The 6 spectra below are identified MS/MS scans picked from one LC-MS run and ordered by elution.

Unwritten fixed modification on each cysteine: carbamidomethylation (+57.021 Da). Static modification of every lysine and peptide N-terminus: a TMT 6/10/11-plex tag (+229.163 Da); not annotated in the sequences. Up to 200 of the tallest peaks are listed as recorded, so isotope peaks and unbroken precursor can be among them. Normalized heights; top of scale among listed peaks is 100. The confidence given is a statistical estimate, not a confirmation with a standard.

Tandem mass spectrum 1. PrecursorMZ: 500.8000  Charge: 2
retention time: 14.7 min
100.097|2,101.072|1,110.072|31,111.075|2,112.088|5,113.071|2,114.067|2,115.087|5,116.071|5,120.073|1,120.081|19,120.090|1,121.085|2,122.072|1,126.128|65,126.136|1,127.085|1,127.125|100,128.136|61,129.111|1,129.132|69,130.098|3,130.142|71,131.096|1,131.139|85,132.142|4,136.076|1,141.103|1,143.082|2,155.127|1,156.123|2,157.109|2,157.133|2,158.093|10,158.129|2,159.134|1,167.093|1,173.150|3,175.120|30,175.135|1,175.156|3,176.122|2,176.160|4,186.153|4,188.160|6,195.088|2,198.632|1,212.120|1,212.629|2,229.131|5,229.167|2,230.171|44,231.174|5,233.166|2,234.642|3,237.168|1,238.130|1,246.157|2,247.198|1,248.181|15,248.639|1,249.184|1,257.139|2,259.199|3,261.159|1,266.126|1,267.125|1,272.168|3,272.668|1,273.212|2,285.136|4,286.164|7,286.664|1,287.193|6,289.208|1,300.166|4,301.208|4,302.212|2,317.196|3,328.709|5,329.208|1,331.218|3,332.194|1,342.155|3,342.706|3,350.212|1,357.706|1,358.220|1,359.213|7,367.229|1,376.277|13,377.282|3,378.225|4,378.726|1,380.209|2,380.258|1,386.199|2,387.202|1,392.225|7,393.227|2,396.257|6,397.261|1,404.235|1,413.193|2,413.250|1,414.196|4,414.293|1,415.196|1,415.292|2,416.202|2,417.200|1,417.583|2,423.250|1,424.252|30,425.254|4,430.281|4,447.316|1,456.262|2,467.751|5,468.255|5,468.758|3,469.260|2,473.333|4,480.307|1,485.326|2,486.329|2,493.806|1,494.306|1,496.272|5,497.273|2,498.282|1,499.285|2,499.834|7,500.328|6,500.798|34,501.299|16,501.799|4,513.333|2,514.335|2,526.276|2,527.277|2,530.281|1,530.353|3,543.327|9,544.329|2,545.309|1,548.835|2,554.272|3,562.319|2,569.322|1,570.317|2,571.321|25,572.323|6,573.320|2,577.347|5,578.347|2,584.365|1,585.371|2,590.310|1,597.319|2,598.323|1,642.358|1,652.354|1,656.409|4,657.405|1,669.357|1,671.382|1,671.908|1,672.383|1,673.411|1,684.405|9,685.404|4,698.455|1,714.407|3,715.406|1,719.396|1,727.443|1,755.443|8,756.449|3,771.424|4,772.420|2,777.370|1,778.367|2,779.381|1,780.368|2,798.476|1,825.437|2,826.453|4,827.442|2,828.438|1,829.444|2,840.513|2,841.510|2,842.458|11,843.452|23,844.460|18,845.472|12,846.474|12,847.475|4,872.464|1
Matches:
1. GHFIAAR (99%)
Share of listed intensity explained: 70%
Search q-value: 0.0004
Organism: Homo sapiens
Labelled peaks: tag reporter = 127.125 | tag reporter = 131.139 | tag reporter = 130.142 | tag reporter = 129.132 | tag reporter = 126.128 | tag reporter = 128.136 | intact tag = 230.171 | precursor++ = 500.798 | imm. H = 110.072 | b2 = 424.252 | y1 = 175.120 | b3 = 571.321 | imm. F = 120.081 | precursor++ isotope = 501.299 | y1-NH3 = 158.093 | b4 = 684.405 | a3 = 543.327 | b5 = 755.443 | b1 = 287.193 | a2 = 396.257 | b3 isotope = 572.323 | y2-NH3 = 229.131 | y5 = 577.347 | internal-AA-CO = 115.087 | imm. R-NH3 = 112.088 | intact tag isotope = 231.174 | y4 = 430.281 | tag reporter isotope = 132.142 | a4 = 656.409 | precursor++ 2nd isotope = 501.799 | internal-HF = 285.136 | b4 isotope = 685.404 | b5++ = 378.225 | b2 isotope = 425.254 | y3-NH3 = 300.166 | y6 = 714.407 | b4++ = 342.706 | b5 isotope = 756.449 | y3 = 317.196 | a1 = 259.199 | y2 = 246.157 | a3 isotope = 544.329 | y5 isotope = 578.347 | imm. H isotope = 111.075 | internal-AA = 143.082 | internal-HFIA = 469.260 | imm. F isotope = 121.085 | y1 isotope = 176.122 | y1-H2O = 157.109 | internal-FI-CO = 233.166 | internal-HF-CO = 257.139 | b5++ isotope = 378.726 | tag reporter = 126.136 | internal-FI = 261.159 | y6++ = 357.706 | y6 isotope = 715.406 | a2 isotope = 397.261 | y4-NH3 = 413.250 | a5 = 727.443

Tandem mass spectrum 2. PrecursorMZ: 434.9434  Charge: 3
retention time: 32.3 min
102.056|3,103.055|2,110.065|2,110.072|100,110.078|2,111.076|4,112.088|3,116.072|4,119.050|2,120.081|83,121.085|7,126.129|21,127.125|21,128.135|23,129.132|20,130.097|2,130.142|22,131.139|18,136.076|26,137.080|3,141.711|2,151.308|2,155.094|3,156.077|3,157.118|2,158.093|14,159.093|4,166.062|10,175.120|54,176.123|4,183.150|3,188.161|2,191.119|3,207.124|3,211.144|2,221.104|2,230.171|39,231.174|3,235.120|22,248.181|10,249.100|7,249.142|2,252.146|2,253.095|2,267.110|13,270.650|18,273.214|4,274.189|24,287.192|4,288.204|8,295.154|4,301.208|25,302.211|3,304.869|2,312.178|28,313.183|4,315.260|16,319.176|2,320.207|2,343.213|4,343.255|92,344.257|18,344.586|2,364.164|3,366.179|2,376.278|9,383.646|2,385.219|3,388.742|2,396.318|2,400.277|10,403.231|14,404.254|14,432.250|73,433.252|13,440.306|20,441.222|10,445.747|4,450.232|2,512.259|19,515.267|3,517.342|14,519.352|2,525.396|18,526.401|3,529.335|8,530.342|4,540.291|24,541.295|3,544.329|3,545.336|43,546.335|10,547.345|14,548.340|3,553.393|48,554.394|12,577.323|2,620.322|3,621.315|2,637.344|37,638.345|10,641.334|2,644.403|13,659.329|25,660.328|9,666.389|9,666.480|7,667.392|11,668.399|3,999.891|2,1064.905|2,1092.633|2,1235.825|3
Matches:
1. LPLLPHEVR (99%)
Share of listed intensity explained: 56%
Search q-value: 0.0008
Organism: Homo sapiens
Labelled peaks: imm. H = 110.072 | b1 = 343.255 | y1 = 175.120 | b3 = 553.393 | intact tag = 230.171 | y5 = 637.344 | y2 = 274.189 | y4 = 540.291 | tag reporter = 128.135 | tag reporter = 130.142 | internal-PH = 235.120 | tag reporter = 127.125 | tag reporter = 126.129 | b2 = 440.306 | tag reporter = 129.132 | tag reporter = 131.139 | b1 isotope = 344.257 | a3 = 525.396 | y4++ = 270.650 | a1 = 315.260 | y1-NH3 = 158.093 | y3 = 403.231 | internal-HE = 267.110 | b3 isotope = 554.394 | y5 isotope = 638.345 | internal-HE-H2O = 249.100 | b4 = 666.480 | imm. H isotope = 111.076 | y1 isotope = 176.123 | y4 isotope = 541.295 | intact tag isotope = 231.174 | imm. R-NH3 = 112.088 | internal-PL-CO = 183.150 | a3 isotope = 526.401 | internal-PHE = 364.164 | imm. E = 102.056 | y3-H2O = 385.219 | internal-PH-CO = 207.124 | y5-NH3 = 620.322 | y5++ = 319.176 | internal-HEV = 366.179 | internal-PL = 211.144

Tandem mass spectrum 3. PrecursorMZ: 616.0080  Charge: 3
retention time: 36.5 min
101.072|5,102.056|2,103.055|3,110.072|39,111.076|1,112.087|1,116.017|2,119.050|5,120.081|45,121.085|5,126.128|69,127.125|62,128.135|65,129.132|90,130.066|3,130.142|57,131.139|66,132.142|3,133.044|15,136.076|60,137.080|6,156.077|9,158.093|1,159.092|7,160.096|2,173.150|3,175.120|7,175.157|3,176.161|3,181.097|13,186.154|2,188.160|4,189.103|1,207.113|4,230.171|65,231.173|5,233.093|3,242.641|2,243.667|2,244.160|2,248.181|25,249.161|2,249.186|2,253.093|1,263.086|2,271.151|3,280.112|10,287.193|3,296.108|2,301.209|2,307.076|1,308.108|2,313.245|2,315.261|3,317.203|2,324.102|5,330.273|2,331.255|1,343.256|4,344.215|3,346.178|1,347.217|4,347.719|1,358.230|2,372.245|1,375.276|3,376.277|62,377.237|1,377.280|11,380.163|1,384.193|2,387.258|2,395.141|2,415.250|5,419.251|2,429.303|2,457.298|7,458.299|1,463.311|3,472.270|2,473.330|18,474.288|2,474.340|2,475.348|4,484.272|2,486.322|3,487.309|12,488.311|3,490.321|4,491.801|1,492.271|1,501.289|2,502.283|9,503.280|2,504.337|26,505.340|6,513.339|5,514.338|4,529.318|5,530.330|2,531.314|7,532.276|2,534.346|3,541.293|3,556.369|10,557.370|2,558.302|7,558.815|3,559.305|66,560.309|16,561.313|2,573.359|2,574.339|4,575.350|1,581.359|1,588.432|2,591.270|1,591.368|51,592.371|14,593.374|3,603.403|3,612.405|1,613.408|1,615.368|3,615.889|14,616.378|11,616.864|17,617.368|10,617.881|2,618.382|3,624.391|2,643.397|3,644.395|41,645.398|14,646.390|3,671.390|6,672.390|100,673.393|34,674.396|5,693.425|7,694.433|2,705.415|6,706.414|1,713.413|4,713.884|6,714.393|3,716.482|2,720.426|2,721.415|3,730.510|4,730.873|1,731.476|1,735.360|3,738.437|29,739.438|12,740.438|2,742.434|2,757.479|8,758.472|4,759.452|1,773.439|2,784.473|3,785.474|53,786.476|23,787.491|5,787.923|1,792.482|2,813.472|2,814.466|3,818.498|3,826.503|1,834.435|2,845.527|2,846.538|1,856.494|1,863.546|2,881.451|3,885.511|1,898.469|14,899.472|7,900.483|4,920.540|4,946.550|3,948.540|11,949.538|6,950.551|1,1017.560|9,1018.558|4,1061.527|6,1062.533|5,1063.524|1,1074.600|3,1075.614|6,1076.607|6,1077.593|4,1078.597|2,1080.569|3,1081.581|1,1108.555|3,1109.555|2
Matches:
1. GQSGIIYCFSQK (90%)
Share of listed intensity explained: 73%
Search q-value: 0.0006
Organism: Homo sapiens
Labelled peaks: b5 = 672.390 | tag reporter = 129.132 | tag reporter = 126.128 | b4 = 559.305 | tag reporter = 131.139 | tag reporter = 128.135 | intact tag = 230.171 | y1 = 376.277 | tag reporter = 127.125 | imm. Y = 136.076 | tag reporter = 130.142 | b6 = 785.474 | y3 = 591.368 | imm. F = 120.081 | a5 = 644.395 | b5 isotope = 673.393 | y4 = 738.437 | y2 = 504.337 | b6 isotope = 786.476 | b4 isotope = 560.309 | imm. C(cam) = 133.044 | a5 isotope = 645.398 | y5 = 898.469 | y3 isotope = 592.371 | y4 isotope = 739.438 | y2-NH3 = 487.309 | y1 isotope = 377.280 | b7 = 948.540 | internal-CF-CO = 280.112 | b3 = 502.283 | a6 = 757.479 | a4 = 531.314 | y5 isotope = 899.472 | y6 = 1061.527 | y2 isotope = 505.340 | b7 isotope = 949.538 | imm. Y isotope = 137.080 | b2 = 415.250 | intact tag isotope = 231.173 | imm. Q = 101.072 | internal-YC = 324.102 | b5 2nd isotope = 674.396 | imm. F isotope = 121.085 | y6 isotope = 1062.533 | y3-NH3 = 574.339 | y5 2nd isotope = 900.483 | a7 = 920.540 | b1 = 287.193 | y3 2nd isotope = 593.374 | y2-H2O = 486.322 | b4-H2O = 541.293 | y4-NH3 = 721.415 | y2-NH3 isotope = 488.311 | tag reporter isotope = 132.142 | a3 = 474.288 | a2 = 387.258 | internal-CFS = 395.141 | y4 2nd isotope = 740.438 | y3-H2O = 573.359 | internal-CF = 308.108 | internal-YC-CO = 296.108 | b4 2nd isotope = 561.313 | y2-NH3++ = 244.160 | b3-H2O = 484.272 | y4-H2O = 720.426

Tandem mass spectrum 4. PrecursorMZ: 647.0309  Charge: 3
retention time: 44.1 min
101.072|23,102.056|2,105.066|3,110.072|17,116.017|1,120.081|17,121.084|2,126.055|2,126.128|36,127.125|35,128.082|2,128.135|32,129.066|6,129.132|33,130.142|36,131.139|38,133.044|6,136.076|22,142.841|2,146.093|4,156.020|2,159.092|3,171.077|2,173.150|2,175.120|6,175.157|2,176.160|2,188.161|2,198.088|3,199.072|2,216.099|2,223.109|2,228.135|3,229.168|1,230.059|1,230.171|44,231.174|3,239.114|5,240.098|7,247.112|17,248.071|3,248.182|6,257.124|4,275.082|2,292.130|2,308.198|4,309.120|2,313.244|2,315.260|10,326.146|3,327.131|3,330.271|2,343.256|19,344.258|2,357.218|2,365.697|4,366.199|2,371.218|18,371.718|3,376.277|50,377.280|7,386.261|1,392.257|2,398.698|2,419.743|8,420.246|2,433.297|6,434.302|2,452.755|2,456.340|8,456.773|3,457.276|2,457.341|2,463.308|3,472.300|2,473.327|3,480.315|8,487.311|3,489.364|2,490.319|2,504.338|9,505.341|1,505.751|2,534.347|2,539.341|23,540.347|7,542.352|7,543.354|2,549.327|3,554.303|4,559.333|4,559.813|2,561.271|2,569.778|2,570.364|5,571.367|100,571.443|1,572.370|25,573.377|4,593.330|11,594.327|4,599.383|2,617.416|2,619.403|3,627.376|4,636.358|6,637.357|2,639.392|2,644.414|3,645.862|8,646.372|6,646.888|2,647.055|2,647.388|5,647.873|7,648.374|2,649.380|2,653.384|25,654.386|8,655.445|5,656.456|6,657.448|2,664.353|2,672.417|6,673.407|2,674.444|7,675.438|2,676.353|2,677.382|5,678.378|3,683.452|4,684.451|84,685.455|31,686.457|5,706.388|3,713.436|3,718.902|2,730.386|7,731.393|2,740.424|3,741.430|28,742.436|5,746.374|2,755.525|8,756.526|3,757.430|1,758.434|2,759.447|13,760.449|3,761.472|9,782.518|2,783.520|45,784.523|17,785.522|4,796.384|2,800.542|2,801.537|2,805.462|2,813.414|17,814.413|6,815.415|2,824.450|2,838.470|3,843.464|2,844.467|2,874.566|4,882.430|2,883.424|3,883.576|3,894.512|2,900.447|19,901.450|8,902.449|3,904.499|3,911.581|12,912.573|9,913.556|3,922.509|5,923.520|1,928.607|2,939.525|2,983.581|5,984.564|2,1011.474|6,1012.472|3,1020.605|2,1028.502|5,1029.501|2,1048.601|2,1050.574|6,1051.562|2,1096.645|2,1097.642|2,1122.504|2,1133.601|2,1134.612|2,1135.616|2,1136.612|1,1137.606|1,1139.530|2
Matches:
1. LLDLVQQSCNYK (99%)
Share of listed intensity explained: 64%
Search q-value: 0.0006
Organism: Homo sapiens
Labelled peaks: b3 = 571.367 | b4 = 684.451 | y1 = 376.277 | b5 = 783.520 | intact tag = 230.171 | tag reporter = 131.139 | tag reporter = 126.128 | tag reporter = 130.142 | tag reporter = 127.125 | tag reporter = 129.132 | tag reporter = 128.135 | b4 isotope = 685.455 | y3 = 653.384 | b3 isotope = 572.370 | y2 = 539.341 | imm. Q = 101.072 | imm. Y = 136.076 | b1 = 343.256 | y5 = 900.447 | y4 = 813.414 | b5 isotope = 784.523 | b6 = 911.581 | a1 = 315.260 | b2 = 456.340 | y5 isotope = 901.450 | y3 isotope = 654.386 | a5 = 755.525 | y1 isotope = 377.280 | y2 isotope = 540.347 | imm. C(cam) = 133.044 | y3-NH3 = 636.358 | a4 = 656.456 | y4 isotope = 814.413 | y6-NH3 = 1011.474 | b4 2nd isotope = 686.457 | y6 = 1028.502 | internal-QQ = 257.124 | b3 2nd isotope = 573.377 | b5 2nd isotope = 785.522 | intact tag isotope = 231.174 | y5-NH3 = 883.424 | y5 2nd isotope = 902.449 | internal-SC = 248.071 | a5 isotope = 756.526 | internal-VQ = 228.135 | internal-QS-H2O = 198.088 | y6-NH3 isotope = 1012.472 | y6 isotope = 1029.501 | y4-NH3 = 796.384 | y3-NH3 isotope = 637.357 | y6-H2O++ = 505.751 | y9-NH3++ = 676.353 | y4-NH3++ = 398.698 | internal-CN = 275.082 | y7-NH3 = 1139.530 | y7-H2O++ = 569.778 | b1 isotope = 344.258 | internal-QS = 216.099 | y5-H2O = 882.430 | y4 2nd isotope = 815.415 | b2 isotope = 457.341 | internal-SC-H2O = 230.059

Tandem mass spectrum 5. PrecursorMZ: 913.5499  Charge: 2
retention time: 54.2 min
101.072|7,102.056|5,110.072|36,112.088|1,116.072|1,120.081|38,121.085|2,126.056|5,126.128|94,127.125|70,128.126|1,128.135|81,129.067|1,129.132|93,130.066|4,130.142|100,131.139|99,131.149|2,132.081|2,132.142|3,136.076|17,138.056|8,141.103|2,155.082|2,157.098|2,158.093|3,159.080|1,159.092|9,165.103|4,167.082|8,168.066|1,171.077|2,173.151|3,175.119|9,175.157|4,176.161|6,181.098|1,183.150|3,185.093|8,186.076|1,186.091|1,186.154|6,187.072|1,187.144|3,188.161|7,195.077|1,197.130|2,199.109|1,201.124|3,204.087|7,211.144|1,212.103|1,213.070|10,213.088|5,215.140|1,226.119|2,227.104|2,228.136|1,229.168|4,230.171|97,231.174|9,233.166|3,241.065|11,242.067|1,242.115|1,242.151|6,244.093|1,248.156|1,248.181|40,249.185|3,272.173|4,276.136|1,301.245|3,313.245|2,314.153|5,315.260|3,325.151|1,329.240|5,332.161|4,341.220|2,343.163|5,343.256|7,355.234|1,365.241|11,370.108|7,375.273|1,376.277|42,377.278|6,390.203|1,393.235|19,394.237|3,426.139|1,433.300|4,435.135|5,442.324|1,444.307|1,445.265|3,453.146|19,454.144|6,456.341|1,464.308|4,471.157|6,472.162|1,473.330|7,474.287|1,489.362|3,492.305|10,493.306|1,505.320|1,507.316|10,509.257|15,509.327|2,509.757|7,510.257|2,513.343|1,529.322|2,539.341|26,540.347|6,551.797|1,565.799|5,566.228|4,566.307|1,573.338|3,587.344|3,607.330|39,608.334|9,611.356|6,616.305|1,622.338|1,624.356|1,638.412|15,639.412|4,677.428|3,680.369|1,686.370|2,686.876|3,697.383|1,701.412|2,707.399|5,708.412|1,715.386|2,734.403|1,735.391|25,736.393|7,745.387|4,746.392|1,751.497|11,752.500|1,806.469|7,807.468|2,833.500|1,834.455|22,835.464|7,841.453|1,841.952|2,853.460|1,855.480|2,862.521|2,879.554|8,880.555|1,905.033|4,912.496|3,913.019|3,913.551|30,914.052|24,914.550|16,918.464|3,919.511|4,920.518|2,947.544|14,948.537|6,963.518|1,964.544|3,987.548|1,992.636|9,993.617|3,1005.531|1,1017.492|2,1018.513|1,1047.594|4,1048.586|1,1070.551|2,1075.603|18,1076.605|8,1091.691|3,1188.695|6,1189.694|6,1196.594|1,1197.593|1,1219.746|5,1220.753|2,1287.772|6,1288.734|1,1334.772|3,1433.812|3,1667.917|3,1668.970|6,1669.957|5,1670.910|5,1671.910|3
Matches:
1. YVDQVLQLVYK (99%)
Share of listed intensity explained: 66%
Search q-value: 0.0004
Organism: Homo sapiens
Labelled peaks: tag reporter = 130.142 | tag reporter = 131.139 | intact tag = 230.171 | tag reporter = 126.128 | tag reporter = 129.132 | tag reporter = 128.135 | tag reporter = 127.125 | y1 = 376.277 | b3 = 607.330 | precursor++ = 913.551 | y2 = 539.341 | b4 = 735.391 | precursor++ isotope = 914.052 | b5 = 834.455 | b1 = 393.235 | b7 = 1075.603 | imm. Y = 136.076 | precursor++ 2nd isotope = 914.550 | y3 = 638.412 | b6 = 947.544 | a1 = 365.241 | y4 = 751.497 | b2 = 492.305 | b3 isotope = 608.334 | intact tag isotope = 231.174 | y6 = 992.636 | b7 isotope = 1076.605 | y5 = 879.554 | imm. Q = 101.072 | b4 isotope = 736.393 | b5 isotope = 835.464 | a5 = 806.469 | y1 isotope = 377.278 | b9 = 1287.772 | b8 isotope = 1189.694 | b8 = 1188.695 | y2 isotope = 540.347 | a4 = 707.399 | internal-VDQ = 343.163 | y3 isotope = 639.412 | a2 = 464.308 | precursor-NH3++ = 905.033 | y7 = 1091.691 | b1 isotope = 394.237 | b10-NH3 = 1433.812 | tag reporter isotope = 132.142 | y9 = 1334.772 | tag reporter = 131.149 | a5 isotope = 807.468 | internal-QVL = 341.220 | y5-NH3 = 862.521 | y4 isotope = 752.500 | tag reporter = 128.126 | y5 isotope = 880.555 | internal-LQL = 355.234 | b2-H2O = 474.287 | b2 isotope = 493.306

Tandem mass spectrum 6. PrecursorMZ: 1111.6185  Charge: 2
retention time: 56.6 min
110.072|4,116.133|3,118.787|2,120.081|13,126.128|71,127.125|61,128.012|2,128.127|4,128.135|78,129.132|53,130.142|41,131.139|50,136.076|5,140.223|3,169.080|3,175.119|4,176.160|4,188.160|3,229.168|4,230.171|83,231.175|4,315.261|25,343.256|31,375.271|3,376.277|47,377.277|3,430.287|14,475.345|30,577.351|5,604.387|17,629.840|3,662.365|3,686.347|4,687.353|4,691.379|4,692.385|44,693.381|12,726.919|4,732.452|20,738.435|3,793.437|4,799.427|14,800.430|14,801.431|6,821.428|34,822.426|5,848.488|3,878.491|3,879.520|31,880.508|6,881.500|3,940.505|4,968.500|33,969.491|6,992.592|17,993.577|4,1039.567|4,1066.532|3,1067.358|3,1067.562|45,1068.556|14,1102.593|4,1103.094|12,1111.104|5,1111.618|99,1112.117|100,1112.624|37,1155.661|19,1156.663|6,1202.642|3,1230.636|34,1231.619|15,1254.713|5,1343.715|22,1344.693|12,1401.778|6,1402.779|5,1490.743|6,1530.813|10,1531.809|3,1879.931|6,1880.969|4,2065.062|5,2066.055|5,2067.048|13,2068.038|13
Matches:
1. ISFDEFVYIFQEVK (99%)
Share of listed intensity explained: 85%
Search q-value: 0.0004
Organism: Homo sapiens
Labelled peaks: precursor++ isotope = 1112.117 | precursor++ = 1111.618 | intact tag = 230.171 | tag reporter = 128.135 | tag reporter = 126.128 | tag reporter = 127.125 | tag reporter = 129.132 | tag reporter = 131.139 | y1 = 376.277 | b7 = 1067.562 | b4 = 692.385 | tag reporter = 130.142 | precursor++ 2nd isotope = 1112.624 | b8 = 1230.636 | b5 = 821.428 | b6 = 968.500 | y5 = 879.520 | b1 = 343.256 | y2 = 475.345 | a1 = 315.261 | b9 = 1343.715 | y4 = 732.452 | y7 = 1155.661 | y3 = 604.387 | y6 = 992.592 | b2 = 430.287 | b7 isotope = 1068.556 | imm. F = 120.081 | precursor-NH3++ = 1103.094 | y10 = 1530.813 | y7 isotope = 1156.663 | y13 = 1879.931 | y9 = 1401.778 | b5 isotope = 822.426 | b3 = 577.351 | y9 isotope = 1402.779 | imm. Y = 136.076 | y8 = 1254.713 | y13++ = 940.505 | a7 = 1039.567 | precursor-H2O++ = 1102.593 | intact tag isotope = 231.175 | tag reporter = 128.127 | y10 isotope = 1531.809

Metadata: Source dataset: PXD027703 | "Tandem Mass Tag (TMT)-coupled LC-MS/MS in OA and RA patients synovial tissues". Biological source: Homo sapiens. Quantitative proteomics comparing synovial tissue from rheumatoid arthritis and osteoarthritis patients undergoing joint replacement. Patient samples were pooled into three groups per disease, TMT-labelled, combined into one multiplex and fractionated by high pH reversed phase; each run is one fraction of the mixed sample. Recorded for this sample: run type: fraction series; material: synovial tissue; mixed groups: rheumatoid arthritis pools and osteoarthritis pools; extract: high pH reversed-phase peptide fraction. Enzyme: trypsin. For these measurements the instrument was Q Exactive and fragmentation was done by HCD.